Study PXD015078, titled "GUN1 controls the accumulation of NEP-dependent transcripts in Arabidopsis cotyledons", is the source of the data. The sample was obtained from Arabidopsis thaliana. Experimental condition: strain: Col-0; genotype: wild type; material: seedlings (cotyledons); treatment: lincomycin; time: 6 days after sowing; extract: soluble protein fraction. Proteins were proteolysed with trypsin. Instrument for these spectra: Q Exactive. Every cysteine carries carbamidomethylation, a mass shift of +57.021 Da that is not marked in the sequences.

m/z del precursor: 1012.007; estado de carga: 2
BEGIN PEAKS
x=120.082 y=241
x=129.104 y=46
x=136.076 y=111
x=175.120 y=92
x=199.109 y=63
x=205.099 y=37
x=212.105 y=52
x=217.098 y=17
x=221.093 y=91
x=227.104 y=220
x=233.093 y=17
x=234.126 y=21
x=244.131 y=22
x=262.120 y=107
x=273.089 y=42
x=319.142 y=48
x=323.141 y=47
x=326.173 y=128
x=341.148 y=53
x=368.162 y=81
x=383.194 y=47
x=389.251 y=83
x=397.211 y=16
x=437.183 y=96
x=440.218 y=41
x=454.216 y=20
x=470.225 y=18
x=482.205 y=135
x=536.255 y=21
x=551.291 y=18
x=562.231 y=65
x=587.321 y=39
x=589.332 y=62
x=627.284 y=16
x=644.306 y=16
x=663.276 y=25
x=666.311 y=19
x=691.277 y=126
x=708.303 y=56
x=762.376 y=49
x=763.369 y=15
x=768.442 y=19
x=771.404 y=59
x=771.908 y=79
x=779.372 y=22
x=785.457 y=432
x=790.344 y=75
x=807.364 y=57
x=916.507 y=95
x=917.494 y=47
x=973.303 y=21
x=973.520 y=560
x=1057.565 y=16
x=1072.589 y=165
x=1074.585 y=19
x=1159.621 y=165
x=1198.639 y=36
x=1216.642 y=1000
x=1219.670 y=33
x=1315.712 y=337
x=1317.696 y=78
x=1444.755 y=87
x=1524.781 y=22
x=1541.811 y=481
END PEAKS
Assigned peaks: 175.120 -> y1; 389.251 -> y3; 589.332 -> y5; 785.457 -> y7; 973.520 -> y9; 1072.589 -> y10; 1159.621 -> y11; 1216.642 -> y12; 1315.712 -> y13; 1444.755 -> y14; 1541.811 -> y15; 771.404 -> y15(2+); 221.093 -> b2; 368.162 -> b3; 482.205 -> b4; 708.303 -> b6; 1198.639 -> y12-18; 1524.781 -> y15-17; 562.231 -> b5-17; 691.277 -> b6-17; 790.344 -> b7-17; 199.109 -> int(PE-28); 205.099 -> int(GF); 212.105 -> int(NP); 227.104 -> int(PE); 234.126 -> int(FN-28); 244.131 -> int(VGS); 262.120 -> int(FN); 319.142 -> int(GFN); 326.173 -> int(PEV); 341.148 -> int(NPE); 383.194 -> int(PEVG); 397.211 -> int(PVAE); 440.218 -> int(NPEV); 470.225 -> int(PEVGS); 120.082 -> imm F; 136.076 -> imm Y; 771.908 -> y15(2+)+i
Hits: {"YGFNPEVGSVGMPVAETIR": 0.99}
Theoretical neutral mass: 2021.9881 Da; Explained intensity: 86%; Bond coverage: 13 of 18; Observed mass: 2021.999 Da